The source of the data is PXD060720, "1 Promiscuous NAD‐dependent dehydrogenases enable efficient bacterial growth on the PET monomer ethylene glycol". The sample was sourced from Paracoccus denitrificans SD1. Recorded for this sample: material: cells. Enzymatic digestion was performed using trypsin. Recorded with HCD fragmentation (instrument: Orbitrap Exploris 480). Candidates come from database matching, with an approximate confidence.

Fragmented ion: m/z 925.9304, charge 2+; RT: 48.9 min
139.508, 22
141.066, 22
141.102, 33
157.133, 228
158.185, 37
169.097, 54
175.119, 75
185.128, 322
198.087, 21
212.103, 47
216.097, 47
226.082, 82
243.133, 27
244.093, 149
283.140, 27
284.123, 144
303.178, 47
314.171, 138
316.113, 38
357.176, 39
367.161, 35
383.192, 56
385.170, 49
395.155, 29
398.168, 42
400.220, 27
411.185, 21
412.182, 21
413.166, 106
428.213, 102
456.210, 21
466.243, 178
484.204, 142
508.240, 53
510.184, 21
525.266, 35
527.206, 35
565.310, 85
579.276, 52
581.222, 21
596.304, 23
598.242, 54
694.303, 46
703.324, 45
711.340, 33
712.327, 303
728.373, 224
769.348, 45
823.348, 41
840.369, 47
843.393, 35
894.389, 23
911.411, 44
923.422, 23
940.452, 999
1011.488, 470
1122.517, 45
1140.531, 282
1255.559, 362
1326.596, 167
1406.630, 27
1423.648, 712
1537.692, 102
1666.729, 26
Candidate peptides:
* ALENPADEAPDYVYQR [near certain]
Elemental formula: C81H119N21O29; Calculated mass: 1849.8483 Da; Error: -1.1 ppm; Matched intensity: 93%; Bonds covered: 14 of 15; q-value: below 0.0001; Species: Paracoccus denitrificans; Stretches of unproven order: A1-L2
Explained peaks: 940.452 (y7), 1423.648 (y12), 1011.488 (y8), 1255.559 (y10), 185.128 (b2), 712.327 (y12++), 1140.531 (y9), 157.133 (a2), 728.373 (y5), 466.243 (y3), 1326.596 (y11), 244.093 (int(EN)), 284.123 (int(PAD)), 484.204 (int(PADEA)), 314.171 (b3), 413.166 (int(PADE)), 428.213 (b4), 1537.692 (y13), 565.310 (y4), 226.082 (int(EN-H2O)), 175.119 (y1), 169.097 (int(PA)), 508.240 (b5-NH3), 579.276 (b6-NH3), 303.178 (y2), 212.103 (int(NP)), 216.097 (int(EN-CO)), 840.369 (b8), 694.303 (b7-NH3), 769.348 (y13++), 703.324 (y12-H2O++), 1122.517 (y9-H2O), 911.411 (b9), 398.168 (int(NPAD)), 823.348 (b8-NH3), 357.176 (int(LEN)), 316.113 (int(ADE)), 525.266 (b5), 843.393 (y6), 141.102 (int(PA-CO)), 400.220 (a4), 283.140 (int(NPA)), 1406.630 (y12-NH3), 243.133 (int(LE)), 1666.729 (y14), 923.422 (y7-NH3), 596.304 (b6), 894.389 (b9-NH3), 412.182 (int(ENPA)), 411.185 (b4-NH3)